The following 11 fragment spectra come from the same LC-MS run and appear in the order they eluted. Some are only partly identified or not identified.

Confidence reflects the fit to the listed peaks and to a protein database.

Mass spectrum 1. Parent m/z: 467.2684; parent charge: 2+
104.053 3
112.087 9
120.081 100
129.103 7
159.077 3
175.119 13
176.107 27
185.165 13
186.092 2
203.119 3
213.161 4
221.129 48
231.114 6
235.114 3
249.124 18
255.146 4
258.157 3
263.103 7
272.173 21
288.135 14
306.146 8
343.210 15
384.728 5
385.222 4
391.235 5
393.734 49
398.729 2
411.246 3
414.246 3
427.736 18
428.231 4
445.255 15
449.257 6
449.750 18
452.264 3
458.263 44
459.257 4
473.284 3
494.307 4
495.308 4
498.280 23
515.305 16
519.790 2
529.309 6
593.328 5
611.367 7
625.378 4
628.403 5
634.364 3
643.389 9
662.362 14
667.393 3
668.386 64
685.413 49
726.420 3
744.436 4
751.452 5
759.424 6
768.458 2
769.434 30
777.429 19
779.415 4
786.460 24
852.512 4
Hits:
  FTGLSRPR (prob. 99%)
Chemical formula: C41H68N14O11; Monoisotopic mass: 932.5192 Da; Protein: Glycolate oxidase iron-sulfur subunit (SAMN02745219_02945, A0A1M6KQL2); Observed mass: 932.522 Da; Specificity: one end was not made by the enzyme; Order taken from the database: S5-R6
Identified fragments:
imm. F	120.081
y6-NH3	668.386
y6	685.413
y7^2	393.734
a2	221.129
precursor-H2O^2	458.263
y7-NH3	769.434
y7	786.460
y4-NH3	498.280
y2	272.173
b2	249.124
y4	515.305
y6^2	343.210
b3-H2O	288.135
b6	662.362
y1	175.119
imm. R-NH3	112.087
b3	306.146
y5-NH3	611.367
b7	759.424
b2-H2O	231.114
y7-H2O^2	384.728
y7-NH3^2	385.222
y2-NH3	255.146
int. TG	159.077
int. GLSR	414.246
y3-NH3	411.246
y4^2	258.157

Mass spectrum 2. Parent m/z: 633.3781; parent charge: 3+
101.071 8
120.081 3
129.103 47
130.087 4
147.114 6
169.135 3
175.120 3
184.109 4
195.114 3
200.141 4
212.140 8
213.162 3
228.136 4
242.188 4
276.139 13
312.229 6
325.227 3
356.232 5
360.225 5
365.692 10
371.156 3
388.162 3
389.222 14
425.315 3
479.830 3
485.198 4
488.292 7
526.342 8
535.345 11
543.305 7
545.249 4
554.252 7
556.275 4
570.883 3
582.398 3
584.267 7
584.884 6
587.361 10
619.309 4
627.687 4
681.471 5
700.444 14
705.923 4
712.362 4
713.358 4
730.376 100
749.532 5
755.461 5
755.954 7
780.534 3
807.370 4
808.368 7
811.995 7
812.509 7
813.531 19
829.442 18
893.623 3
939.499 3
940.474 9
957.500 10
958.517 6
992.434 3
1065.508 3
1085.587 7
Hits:
  MRIVVLVKQVPGTDNVK with an M+2 precursor (prob. 90%)
Chemical formula: C84H150N24O23S; Monoisotopic mass: 1895.1026 Da; Protein: Electron transfer flavoprotein small subunit (GFC01_11555, A0A6N7IS37); Observed mass: 1897.112 Da (M+2 peak); Order taken from the database: M1-V7, P11-D14, N15-V16
Identified fragments:
y7	730.376
y1-H2O	129.103
y8	829.442
y7^2	365.692
y9	957.500
y9-NH3	940.474
imm. Q	101.071
int. PGTDNV	584.267
y10	1085.587
y10^2	543.305
y1	147.114
int. IVV	312.229
y3	360.225
int. VKQ	356.232
int. PGTDN	485.198
y1-NH3	130.087
y7-NH3	713.358
y7-H2O	712.362
int. IVVL	425.315
int. PGTD	371.156
y9-H2O	939.499

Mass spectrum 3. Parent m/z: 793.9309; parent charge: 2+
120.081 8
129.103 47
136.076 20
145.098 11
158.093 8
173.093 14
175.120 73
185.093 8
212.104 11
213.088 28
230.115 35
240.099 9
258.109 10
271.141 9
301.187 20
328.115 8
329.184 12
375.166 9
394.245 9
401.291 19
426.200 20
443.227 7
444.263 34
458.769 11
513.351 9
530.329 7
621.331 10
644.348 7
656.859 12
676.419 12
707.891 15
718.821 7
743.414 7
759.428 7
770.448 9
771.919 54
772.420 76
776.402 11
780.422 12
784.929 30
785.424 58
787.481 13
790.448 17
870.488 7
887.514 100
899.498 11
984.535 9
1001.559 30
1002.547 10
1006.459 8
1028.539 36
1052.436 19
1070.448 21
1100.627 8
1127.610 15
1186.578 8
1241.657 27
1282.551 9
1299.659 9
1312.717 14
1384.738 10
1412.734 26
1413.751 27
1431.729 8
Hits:
  TGGLNVRETEELIR (prob. 95%)
Chemical formula: C66H115N21O24; Monoisotopic mass: 1585.8424 Da; Protein: Chromosome partitioning protein, ParB family (SAMN02745219_00801, A0A1M6D2E4); Observed mass: 1585.847 Da; Specificity: one end was not made by the enzyme; Order taken from the database: G2-L4, V6-E10
Identified fragments:
y1	175.120
precursor-NH3^2	785.424
y8-NH3	1028.539
precursor-H2O^2	784.929
y10-NH3	1241.657
b13	1412.734
b5-NH3	426.200
a4	301.187
y3	401.291
y9-NH3	1127.610
b4	329.184
y10-NH3^2	621.331
b12	1299.659
b11	1186.578
y1-NH3	158.093
y13^2	743.414
b5	443.227
y4	530.329

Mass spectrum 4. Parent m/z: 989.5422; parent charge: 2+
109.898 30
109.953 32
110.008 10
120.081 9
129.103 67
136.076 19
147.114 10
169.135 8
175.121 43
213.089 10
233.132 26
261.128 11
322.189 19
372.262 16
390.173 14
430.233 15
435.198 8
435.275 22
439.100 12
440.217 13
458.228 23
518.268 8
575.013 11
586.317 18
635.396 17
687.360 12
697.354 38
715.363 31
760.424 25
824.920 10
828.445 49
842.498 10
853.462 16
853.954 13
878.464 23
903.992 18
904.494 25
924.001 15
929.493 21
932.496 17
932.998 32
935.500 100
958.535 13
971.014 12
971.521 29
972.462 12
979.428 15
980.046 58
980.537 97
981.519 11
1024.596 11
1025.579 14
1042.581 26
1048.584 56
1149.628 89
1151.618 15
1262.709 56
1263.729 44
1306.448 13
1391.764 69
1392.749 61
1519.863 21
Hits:
  IGTGEKELTLGNETVLFR with an M+1 precursor (prob. 99%)
Chemical formula: C87H145N23O29; Monoisotopic mass: 1976.0579 Da; Protein: CO-methylating acetyl-CoA synthase corrinoid iron-sulfur protein large subunit (SAMN02745219_00979, A0A1M6DNA6); Observed mass: 1977.070 Da (M+1 peak); Order taken from the database: G4-E5, N12-E13, T14-V15
Identified fragments:
y8	935.500
precursor-NH3^2	980.537
y10	1149.628
y12	1391.764
precursor-H2O^2	980.046
y11	1262.709
y9	1048.584
b8	828.445
y1	175.121
b7-H2O	697.354
y17^2 isotope	932.998
b7	715.363
b10	1042.581
y13^2	760.424
y16^2 isotope	904.494
b5	458.228
y7	878.464
y3	435.275
y13	1519.863
b9	929.493
y2	322.189
b6	586.317
y16^2	903.992
y17^2	932.496
y5	635.396
y15^2	853.462
a5	430.233
b5-H2O	440.217
imm. F	120.081

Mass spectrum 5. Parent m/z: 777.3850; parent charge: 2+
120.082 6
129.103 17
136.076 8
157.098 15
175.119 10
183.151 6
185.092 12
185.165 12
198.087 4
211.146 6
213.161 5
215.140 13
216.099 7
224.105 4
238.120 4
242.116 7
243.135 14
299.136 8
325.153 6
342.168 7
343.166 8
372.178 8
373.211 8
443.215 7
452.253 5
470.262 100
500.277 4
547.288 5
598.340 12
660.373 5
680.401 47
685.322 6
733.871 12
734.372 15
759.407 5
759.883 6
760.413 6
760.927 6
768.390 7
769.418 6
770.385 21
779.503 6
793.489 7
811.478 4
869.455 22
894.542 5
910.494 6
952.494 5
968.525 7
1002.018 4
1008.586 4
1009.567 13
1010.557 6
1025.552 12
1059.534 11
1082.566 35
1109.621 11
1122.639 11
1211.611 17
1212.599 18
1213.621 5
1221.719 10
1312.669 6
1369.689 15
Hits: unknown
Observed mass: 1552.755 Da

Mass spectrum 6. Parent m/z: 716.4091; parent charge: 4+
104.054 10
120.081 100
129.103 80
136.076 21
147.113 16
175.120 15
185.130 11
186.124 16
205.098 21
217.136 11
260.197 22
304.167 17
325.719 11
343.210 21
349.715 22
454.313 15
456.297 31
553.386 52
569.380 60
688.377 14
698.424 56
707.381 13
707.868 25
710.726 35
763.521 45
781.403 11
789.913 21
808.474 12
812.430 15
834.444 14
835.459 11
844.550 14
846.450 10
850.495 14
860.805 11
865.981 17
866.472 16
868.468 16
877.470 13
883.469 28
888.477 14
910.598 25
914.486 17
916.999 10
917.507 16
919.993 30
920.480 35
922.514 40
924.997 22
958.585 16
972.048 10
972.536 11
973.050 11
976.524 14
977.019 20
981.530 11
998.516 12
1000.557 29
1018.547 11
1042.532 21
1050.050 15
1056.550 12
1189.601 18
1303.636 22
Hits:
  RVVVVPLFLSQGVHM[Oxidation]KEDIPEILAR with an M+1 precursor (prob. 80%)
  RVVVVPLFLSQGVH[Oxidation]MKEDIPEILAR with an M+1 precursor (prob. 5%)
Same sequence; the site is what is uncertain.
Protein: CbiX protein (SAMN02745219_00948, A0A1M6DKB4); Observed mass: 2861.607 Da (M+1 peak)
Identified fragments under the best match:
imm. F	120.081
y6	698.424
b5	553.386
b7	763.521
y16^2	919.993
b8	910.598
y6^2	349.715
y17^2 isotope	977.019
y14^2	812.430
y1	175.120
y18^2	1050.050
b4	454.313
y17^2	976.524
b6^2	325.719
imm. M	104.054

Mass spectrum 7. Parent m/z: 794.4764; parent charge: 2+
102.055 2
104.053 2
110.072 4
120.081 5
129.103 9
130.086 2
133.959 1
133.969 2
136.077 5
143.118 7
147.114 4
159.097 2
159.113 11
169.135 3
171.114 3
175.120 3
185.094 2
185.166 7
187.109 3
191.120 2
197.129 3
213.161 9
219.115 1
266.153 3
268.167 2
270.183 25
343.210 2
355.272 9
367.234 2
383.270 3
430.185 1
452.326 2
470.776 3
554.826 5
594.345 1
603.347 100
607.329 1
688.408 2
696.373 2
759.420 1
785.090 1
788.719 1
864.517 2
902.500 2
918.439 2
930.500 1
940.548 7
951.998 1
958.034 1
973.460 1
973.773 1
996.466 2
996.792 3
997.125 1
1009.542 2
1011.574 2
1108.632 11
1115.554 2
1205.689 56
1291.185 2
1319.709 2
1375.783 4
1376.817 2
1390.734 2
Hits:
  VIGLPPAPQMIKAPR (prob. 99%)
Chemical formula: C73H126N20O17S; Monoisotopic mass: 1586.9331 Da; Protein: Dissimilatory sulfite reductase alpha subunit (SAMN02745219_00872, A0A1M6D9M2); Observed mass: 1586.938 Da; Specificity: one end was not made by the enzyme; Order taken from the database: V1-I2, P8-K12, A13-P14
Identified fragments:
y11^2	603.347
y11	1205.689
b3	270.183
y10	1108.632
b2	213.161
a4	355.272
int. IG-CO	143.118
a2	185.166
y8	940.548
y10^2	554.826
y13	1375.783
int. PPA	266.153
y1	175.120
int. IG	171.114
b4	383.270
y8^2	470.776
int. GLP	268.167
y3	343.210
y9	1011.574
y13^2	688.408
imm. M	104.053

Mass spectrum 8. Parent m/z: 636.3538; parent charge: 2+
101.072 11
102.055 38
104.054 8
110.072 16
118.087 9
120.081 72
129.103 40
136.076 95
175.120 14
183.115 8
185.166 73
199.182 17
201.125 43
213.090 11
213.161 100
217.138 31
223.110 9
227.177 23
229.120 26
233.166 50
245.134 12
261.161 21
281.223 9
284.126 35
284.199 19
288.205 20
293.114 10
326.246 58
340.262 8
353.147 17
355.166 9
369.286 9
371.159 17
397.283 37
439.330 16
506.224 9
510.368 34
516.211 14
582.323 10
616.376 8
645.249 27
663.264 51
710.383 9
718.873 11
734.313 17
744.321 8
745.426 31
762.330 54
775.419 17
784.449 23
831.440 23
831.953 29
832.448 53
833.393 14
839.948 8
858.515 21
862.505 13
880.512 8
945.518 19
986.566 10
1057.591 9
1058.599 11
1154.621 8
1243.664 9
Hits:
  VIILAPGESYE[Dehydrated]V (prob. 45%)
  VIILAPGES[Dehydrated]YEV (prob. 20%)
  VIILAPGE[Dehydrated]SYEV (prob. 15%)
Same sequence; the site is what is uncertain.
Protein: UPF0173 metal-dependent hydrolase SAMN02745219_00930 (SAMN02745219_00930, A0A1M6DIU6); Observed mass: 1270.693 Da
Identified fragments under the best match:
b2	213.161
imm. Y	136.076
a2	185.166
b3	326.246
y7	762.330
imm. E	102.055
int. PGE	284.126
b5	510.368
y2	229.120
int. PGES	371.159
b4	439.330
b9-H2O	862.505
y1	118.087
int. APGE	355.166
b11	1154.621
b9	880.512
int. IIL	340.262
y7-H2O	744.321

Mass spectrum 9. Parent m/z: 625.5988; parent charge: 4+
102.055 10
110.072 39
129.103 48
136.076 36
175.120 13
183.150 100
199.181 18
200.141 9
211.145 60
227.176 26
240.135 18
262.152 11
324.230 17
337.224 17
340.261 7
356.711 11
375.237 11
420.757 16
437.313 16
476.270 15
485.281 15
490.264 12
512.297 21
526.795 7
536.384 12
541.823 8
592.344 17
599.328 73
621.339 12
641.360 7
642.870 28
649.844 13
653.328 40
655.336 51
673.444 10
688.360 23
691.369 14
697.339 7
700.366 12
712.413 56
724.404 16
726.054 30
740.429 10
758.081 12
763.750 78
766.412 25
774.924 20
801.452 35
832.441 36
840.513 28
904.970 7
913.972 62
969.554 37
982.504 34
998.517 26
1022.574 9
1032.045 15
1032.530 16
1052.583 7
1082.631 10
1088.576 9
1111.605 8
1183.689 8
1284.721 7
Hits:
  PLILVHYDTYTTIEKISHLSR (prob. 99%)
Chemical formula: C115H183N29O33; Monoisotopic mass: 2498.3533 Da; Protein: DRTGG domain-containing protein (SAMN02745219_01242, A0A1M6EMC6); Observed mass: 2498.366 Da; Specificity: one end was not made by the enzyme; Order taken from the database: none
Identified fragments:
a2	183.150
y19^3	763.750
y5	599.328
y15^2	913.972
b2	211.145
y6	712.413
y16^3	655.336
imm. H	110.072
y8	969.554
imm. Y	136.076
y14^2	832.441
y20^3	801.452
y16^2	982.504
y18^3	726.054
y11^2	642.870
y7	840.513
int. LI	227.176
y13-NH3^2	766.412
y17^3	688.360
y4	512.297
y13^2	774.924
int. LI-CO	199.181
b3	324.230
y10^2	592.344
b6^2	337.224
y7^2	420.757
b4	437.313
y12^2	724.404
y17^2	1032.045
y8^2	485.281
b8^2	476.270
b11-H2O^2	649.844
y1	175.120
precursor-NH3^4	621.339
b12-H2O^2	700.366
b5	536.384
y2	262.152
y3	375.237
y6^2	356.711
y9	1082.631
imm. E	102.055
b6	673.444
y18^2	1088.576
y9^2	541.823
y10	1183.689
b9	1052.583
y15-H2O^2	904.970
b9^2	526.795
int. LIL	340.261
y11	1284.721

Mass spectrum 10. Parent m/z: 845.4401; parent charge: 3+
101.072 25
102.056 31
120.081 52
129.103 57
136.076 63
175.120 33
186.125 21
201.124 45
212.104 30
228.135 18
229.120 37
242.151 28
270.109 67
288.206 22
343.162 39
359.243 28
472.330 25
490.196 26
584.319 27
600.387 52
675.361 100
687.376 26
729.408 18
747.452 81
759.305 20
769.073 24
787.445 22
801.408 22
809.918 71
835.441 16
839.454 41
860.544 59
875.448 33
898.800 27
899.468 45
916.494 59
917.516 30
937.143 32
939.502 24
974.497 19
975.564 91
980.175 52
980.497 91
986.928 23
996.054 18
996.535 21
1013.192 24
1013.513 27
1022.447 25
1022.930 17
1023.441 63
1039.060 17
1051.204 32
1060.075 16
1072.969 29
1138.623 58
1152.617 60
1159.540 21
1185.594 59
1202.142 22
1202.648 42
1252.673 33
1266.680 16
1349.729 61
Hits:
  VQK[Methyl]GVNFEPGDPNYDLFQLAIR (prob. 75%)
  VQKGVNFE[Methyl]PGDPNYDLFQLAIR (prob. 5%)
Same sequence; the site is what is uncertain.
Observed mass: 2533.298 Da
Identified fragments under the best match:
y11^2	675.361
y8	975.564
y6	747.452
y14^2	809.918
int. PGD	270.109
imm. Y	136.076
y11	1349.729
b8	916.494
y7	860.544
b11	1185.594
y9	1138.623
imm. F	120.081
y5	600.387
int. DL-CO	201.124
b8-NH3	899.468
int. DL	229.120
y10	1252.673
y1	175.120
imm. E	102.056
int. PN	212.104
y3	359.243
int. QL	242.151
int. DPNY	490.196
y4	472.330
imm. Q	101.072
y14-NH3^2	801.408
b7	787.445
y2	288.206
b9-NH3	996.535
b2	228.135

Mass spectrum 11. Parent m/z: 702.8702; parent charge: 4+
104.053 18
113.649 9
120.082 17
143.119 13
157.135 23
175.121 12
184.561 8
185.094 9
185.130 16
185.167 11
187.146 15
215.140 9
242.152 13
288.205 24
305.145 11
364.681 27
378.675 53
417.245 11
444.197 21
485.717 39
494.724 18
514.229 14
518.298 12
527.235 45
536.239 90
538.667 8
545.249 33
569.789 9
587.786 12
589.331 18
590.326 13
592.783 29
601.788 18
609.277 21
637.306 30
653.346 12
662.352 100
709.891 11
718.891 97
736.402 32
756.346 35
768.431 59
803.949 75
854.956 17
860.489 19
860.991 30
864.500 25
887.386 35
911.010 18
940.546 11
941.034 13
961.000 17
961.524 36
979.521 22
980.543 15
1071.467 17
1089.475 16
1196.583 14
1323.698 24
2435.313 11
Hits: no reliable match
Observed mass: 2807.452 Da

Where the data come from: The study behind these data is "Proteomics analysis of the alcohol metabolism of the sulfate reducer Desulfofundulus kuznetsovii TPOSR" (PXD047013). The material is from Desulfofundulus sp. TPOSR. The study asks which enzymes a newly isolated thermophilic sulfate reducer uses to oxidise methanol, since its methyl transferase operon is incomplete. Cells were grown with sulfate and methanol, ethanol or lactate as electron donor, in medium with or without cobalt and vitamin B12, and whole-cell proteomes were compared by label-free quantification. Conditions of this sample: strain: TPOSR (DSM 110707); genome: GCF_011393055.1; material: cells; treatment: lactate (20 mM) as electron donor; time: mid-exponential phase. Digestion was done with trypsin. These are HCD spectra acquired on Orbitrap Exploris 480.